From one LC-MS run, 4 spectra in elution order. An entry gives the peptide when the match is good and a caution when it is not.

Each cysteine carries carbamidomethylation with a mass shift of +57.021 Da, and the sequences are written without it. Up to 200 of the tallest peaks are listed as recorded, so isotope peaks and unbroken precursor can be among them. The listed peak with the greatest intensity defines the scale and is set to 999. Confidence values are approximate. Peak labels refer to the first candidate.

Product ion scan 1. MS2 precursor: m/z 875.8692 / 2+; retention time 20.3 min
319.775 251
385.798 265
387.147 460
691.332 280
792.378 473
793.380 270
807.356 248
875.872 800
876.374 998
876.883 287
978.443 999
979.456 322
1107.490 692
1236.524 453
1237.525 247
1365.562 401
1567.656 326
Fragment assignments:
y6 691.332
y7 +T 792.378
y9 +GE 978.443
y10 +E 1107.490
y11 +E 1236.524
b4 387.147
y7 iso1 793.380
y11 iso1 1237.525
Leading candidate: PSSDQEEGETSAQTER
Chance of being right: 90%
Modifications: none
Explained intensity: 50%
Species: Homo sapiens
Neutral mass: 1749.724 Da

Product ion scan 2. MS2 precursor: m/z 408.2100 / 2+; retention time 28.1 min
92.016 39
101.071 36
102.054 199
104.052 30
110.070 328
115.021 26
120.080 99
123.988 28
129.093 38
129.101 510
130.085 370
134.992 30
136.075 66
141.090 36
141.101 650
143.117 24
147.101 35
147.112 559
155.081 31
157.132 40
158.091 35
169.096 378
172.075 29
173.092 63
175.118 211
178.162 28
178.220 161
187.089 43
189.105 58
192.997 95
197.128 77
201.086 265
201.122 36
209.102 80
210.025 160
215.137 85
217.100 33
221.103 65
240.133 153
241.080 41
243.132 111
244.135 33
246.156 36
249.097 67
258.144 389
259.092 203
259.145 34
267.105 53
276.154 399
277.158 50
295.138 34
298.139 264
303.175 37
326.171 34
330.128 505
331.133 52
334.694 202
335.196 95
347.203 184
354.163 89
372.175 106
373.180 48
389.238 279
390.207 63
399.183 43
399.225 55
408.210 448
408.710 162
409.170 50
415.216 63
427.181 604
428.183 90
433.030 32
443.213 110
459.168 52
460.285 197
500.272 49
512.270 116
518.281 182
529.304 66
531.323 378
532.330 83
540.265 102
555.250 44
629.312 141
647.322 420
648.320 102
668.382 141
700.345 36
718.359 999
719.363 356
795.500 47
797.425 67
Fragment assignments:
y1 +K 147.112
y2 +E 276.154
y3 +I 389.238
y4 +E 518.281
y5 +E 647.322
y6 +A 718.359
b2 +PA 169.096
b3 +E 298.139
b4 +E 427.181
b5 +I 540.265
y1-H2O 129.101
y1-NH3 130.085
y2-H2O 258.144
y4-H2O 500.272
y5-H2O 629.312
y6-H2O 700.345
a2 141.101
a4 399.183
a5 512.270
parent++ 408.210
internal-AE-CO 173.092
internal-AE 201.086
internal-EI-CO 215.137
internal-EE-H2O 241.080
internal-EI 243.132
internal-EE 259.092
internal-AEE 330.128
internal-EEI-H2O 354.163
internal-EEI 372.175
internal-AEEI 443.213
imm. E 102.054
internal-EI iso1 244.135
y2-H2O iso1 259.145
y2 iso1 277.158
internal-AEE iso1 331.133
internal-EEI iso1 373.180
parent++ iso1 408.710
b4 iso1 428.183
y5 iso1 648.320
y6 iso1 719.363
Leading candidate: PAEEIEK
Chance of being right: 99%
Modifications: none
Explained intensity: 70%
Species: Homo sapiens
Neutral mass: 814.405 Da

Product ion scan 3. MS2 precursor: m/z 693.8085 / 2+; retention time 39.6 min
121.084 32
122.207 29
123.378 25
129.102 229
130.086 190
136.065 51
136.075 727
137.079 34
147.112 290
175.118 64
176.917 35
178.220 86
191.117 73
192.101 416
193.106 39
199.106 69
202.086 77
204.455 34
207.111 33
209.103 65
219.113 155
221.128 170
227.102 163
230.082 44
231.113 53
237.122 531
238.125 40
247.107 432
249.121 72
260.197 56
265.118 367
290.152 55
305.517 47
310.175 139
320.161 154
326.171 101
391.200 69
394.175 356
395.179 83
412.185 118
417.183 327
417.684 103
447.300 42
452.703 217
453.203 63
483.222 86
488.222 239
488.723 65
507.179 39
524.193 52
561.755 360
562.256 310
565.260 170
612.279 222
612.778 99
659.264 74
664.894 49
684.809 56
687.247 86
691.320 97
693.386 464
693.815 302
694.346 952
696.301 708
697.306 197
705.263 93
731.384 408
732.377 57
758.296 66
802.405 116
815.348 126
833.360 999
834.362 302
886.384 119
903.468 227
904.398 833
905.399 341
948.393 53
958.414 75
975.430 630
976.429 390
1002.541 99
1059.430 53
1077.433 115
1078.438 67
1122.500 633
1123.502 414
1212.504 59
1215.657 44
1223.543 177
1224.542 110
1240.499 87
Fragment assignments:
y1 +K 147.112
y2 +Y 310.175
y5 +D(-h2o)GT 565.260
y6 +M 696.301
y7 +H 833.360
y7++ 417.183
y8 +A 904.398
y8++ 452.703
y9 +A 975.430
y9++ 488.222
y10 +F 1122.500
y10++ 561.755
y11 +T 1223.543
y11++ 612.279
b2 +YT 265.118
b3 +F 412.185
b4 +A 483.222
b6 +AH 691.320
b10 1077.433
b11 +Y 1240.499
y1-H2O 129.102
y1-NH3 130.086
y7-H2O 815.348
y8-H2O 886.384
y9-NH3 958.414
b2-H2O 247.107
b3-H2O 394.175
b10-H2O 1059.430
a2 237.122
a11 1212.504
parent-H2O++ 684.809
internal-FA-CO 191.117
internal-AH 209.103
internal-FA 219.113
internal-TF-CO 221.128
internal-TF-H2O 231.113
internal-TF 249.121
internal-TFA 320.161
imm. Y 136.075
imm. Y iso1 137.079
a2 iso1 238.125
b3-H2O iso1 395.179
y7++ iso1 417.684
y8++ iso1 453.203
y9++ iso1 488.723
y10++ iso1 562.256
y11++ iso1 612.778
y6 iso1 697.306
y7 iso1 834.362
y8 iso1 905.399
y9 iso1 976.429
b10 iso1 1078.438
y10 iso1 1123.502
y11 iso1 1224.542
Leading candidate: YTFAAHMD(-h2o)GTYK
Chance of being right: 65%
Close rivals: YTFAAHMDGT(-h2o)YK [25%]
The peaks do not settle the modification site.
Species: Homo sapiens
Neutral mass: 1385.602 Da

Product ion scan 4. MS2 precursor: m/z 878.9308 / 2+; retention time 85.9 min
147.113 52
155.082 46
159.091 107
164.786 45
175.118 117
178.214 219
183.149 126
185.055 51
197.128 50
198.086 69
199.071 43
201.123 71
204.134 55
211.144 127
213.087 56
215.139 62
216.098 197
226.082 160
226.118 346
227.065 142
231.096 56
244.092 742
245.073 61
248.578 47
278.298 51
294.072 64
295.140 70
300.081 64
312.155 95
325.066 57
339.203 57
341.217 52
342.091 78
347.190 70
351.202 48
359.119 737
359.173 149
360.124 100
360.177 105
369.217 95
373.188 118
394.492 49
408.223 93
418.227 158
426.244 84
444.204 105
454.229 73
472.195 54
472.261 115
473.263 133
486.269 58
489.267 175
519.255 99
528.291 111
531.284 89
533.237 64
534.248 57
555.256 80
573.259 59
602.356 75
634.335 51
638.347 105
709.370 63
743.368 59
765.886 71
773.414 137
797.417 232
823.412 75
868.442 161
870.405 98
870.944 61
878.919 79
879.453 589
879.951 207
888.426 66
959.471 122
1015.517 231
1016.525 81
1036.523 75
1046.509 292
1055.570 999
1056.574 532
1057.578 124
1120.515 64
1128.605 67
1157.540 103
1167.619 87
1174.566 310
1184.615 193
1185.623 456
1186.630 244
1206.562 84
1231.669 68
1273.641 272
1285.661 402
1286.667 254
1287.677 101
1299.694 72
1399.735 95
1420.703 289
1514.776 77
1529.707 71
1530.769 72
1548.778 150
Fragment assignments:
y1 +K 147.113
y3 +AE 347.190
y4 +A 418.227
y5 +A 489.267
y6 +L 602.356
y10 1055.570
y10++ 528.291
y11 +E 1184.615
y12 +T 1285.661
b2 +NE 244.092
b3 +D 359.119
b5 +IT 573.259
y12-H2O++ 634.335
b2-H2O 226.082
b2-NH3 227.065
b3-NH3 342.091
a2 216.098
internal-PQS(fo)I 454.229
internal-PQS(fo)ILA 638.347
b3 iso1 360.124
y10 iso1 1056.574
y10 iso2 1057.578
y12 iso1 1286.667
y12 iso2 1287.677
Leading candidate: NEDITEPQS(fo)ILAAAEK
Chance of being right: 85%
Modifications: formylation on S9
Explained intensity: 38%
Species: Homo sapiens
Neutral mass: 1755.847 Da

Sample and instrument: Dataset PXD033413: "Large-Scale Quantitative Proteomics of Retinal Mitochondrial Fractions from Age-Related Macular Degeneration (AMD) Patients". The specimen is from Homo sapiens. Sample conditions: material: retinal pigment epithelium, organelle-enriched fraction; clinical group: no AMD (Minnesota Grading System stage 1). The sample was digested using trypsin. Measurements were performed with Orbitrap Fusion Lumos as the instrument.